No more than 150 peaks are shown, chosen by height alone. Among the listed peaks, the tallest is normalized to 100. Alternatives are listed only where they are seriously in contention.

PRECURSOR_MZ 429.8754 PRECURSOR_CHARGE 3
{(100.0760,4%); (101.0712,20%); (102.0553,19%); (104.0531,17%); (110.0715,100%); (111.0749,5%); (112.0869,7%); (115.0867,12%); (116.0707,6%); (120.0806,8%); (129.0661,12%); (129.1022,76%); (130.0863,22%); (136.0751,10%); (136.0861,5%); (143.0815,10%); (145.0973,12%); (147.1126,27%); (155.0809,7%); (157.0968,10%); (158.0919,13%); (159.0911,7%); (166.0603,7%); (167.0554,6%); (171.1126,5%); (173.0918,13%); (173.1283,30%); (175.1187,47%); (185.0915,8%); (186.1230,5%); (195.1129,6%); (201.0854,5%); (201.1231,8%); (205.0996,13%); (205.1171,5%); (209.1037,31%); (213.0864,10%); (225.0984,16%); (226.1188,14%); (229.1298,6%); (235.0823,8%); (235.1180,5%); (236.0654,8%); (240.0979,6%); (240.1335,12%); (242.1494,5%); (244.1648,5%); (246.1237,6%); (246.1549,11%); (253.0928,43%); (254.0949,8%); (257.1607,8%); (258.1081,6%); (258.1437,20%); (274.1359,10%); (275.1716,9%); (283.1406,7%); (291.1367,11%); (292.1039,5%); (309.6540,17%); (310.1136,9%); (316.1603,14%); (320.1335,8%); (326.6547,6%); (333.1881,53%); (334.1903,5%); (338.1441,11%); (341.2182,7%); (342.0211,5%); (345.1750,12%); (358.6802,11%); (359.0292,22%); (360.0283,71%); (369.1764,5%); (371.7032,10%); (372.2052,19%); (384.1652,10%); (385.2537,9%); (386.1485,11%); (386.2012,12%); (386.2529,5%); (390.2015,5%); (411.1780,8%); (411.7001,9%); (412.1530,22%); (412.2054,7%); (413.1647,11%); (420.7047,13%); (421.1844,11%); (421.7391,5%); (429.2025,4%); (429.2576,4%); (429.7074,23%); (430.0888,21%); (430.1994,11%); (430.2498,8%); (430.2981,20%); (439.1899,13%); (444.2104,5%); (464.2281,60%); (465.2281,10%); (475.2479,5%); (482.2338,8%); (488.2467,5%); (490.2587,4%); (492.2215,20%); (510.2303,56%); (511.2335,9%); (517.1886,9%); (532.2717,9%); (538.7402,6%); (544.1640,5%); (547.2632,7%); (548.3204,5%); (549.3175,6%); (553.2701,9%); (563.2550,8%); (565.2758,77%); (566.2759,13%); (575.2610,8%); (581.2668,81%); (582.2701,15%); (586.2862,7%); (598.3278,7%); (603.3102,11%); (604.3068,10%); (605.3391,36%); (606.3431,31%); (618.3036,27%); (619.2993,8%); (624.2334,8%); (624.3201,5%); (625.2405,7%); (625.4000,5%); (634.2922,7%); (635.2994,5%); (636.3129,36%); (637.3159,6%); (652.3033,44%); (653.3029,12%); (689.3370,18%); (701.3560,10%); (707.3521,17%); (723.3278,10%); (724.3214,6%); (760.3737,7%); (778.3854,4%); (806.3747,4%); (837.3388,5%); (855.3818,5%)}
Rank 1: HAETAAAATMSAR (99%)
Elemental formula: C51H86N18O19S; Calculated mass: 1286.6037 Da; Precursor error: +0.5 ppm; Explained intensity: 49%; Cleavages seen: 11 of 12; Source protein: Ribosomal RNA-processing protein 14/surfeit locus protein 6 C-terminal domain-containing protein (AXG93_4343s1250, A0A176VU80); Protein positions: 490-502; Species: Marchantia polymorpha; Precursor neutral mass: 1286.604 Da; Residues the ladder does not order: H1-A2
Marked peaks: imm H 110.07 | b6 581.27 | y5 565.28 | y4 464.23 | b5 510.23 | y3 333.19 | y1 175.12 | b7 652.30 | y6 636.31 | b2 209.10 | y6-H2O 618.30 | b5-H2O 492.22 | imm E 102.06 | y7-H2O 689.34 | imm M 104.05 | y7 707.35 | y6-H2O++ 309.65 | b6 isotope 582.27 | y3-NH3 316.16 | int TA 173.09 | b4 439.19 | y5 isotope 566.28 | y1-NH3 158.09 | int AA-CO 115.09 | y7-H2O++ 345.18 | int TA-CO 145.10 | b7 isotope 653.30 | b4-H2O 421.18 | b6++ 291.14 | b3 338.14 | y2 246.15 | int AA 143.08 | y5-H2O++ 274.14 | y4 isotope 465.23 | a6 553.27 | b5 isotope 511.23 | b6-H2O 563.26 | a5 482.23 | b3-H2O 320.13 | imm R-NH3 112.09 | y5-H2O 547.26 | y8-H2O 760.37 | y5++ 283.14 | b7-H2O 634.29 | int TA-H2O 155.08 | y2-NH3 229.13 | b7++ 326.65 | y6 isotope 637.32 | imm H isotope 111.07 | y3 isotope 334.19 | b7-H2O isotope 635.30 | int AE 201.09 | b9-H2O 806.37 | y8 778.39
Probable second peptide in the scan: DHGYPLR (2+, m/z 429.22): b2 253.09 | b3 310.11 | y3 385.25 | y4 548.32 | y5 605.34

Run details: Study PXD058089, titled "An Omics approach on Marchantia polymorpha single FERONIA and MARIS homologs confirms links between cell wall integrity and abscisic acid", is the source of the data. The sample was prepared from Marchantia polymorpha. Proteins were proteolysed with trypsin. Peptides were fragmented with HCD and the spectra were recorded on Q Exactive Plus.